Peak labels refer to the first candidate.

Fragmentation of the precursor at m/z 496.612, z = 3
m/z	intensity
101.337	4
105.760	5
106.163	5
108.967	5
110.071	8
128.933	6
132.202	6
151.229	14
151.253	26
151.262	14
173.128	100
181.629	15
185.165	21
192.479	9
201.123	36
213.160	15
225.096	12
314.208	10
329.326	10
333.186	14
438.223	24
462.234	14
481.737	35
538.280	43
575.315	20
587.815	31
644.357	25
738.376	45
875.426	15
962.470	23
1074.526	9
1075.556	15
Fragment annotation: imm H (110.071) | a2 (173.128) | internal-IV-CO (185.165) | b2 (201.123) | internal-IV (213.160) | internal-SH (225.096) | b3 (314.208) | y3 (333.186) | y7^2 (438.223) | y4 (462.234) | y8^2 (481.737) | y9^2 (538.280) | y5 (575.315) | y10^2 (587.815) | y11^2 (644.357) | y6 (738.376) | y7 (875.426) | y8 (962.470) | y9 (1075.556)
Suggested sequence: SLIVLSHYLETGR, probability 99%
PTMs: none
Chemical formula: C67H110N18O20
Theoretical neutral mass: 1486.8144 Da
Share of listed intensity explained: 80%
Measured neutral mass: 1486.814 Da

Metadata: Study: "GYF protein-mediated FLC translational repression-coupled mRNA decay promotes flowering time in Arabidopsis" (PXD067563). Origin (species): Arabidopsis thaliana. The sample: material: seedlings; time: 1 week old; genotype: gyf-1 complemented with pGYF1-GYF1-GFP; treatment: GFP-Trap pull-down; extract: GFP-Trap immunoprecipitate, on-bead digest. Enzyme: trypsin. Measured on Orbitrap Eclipse (HCD).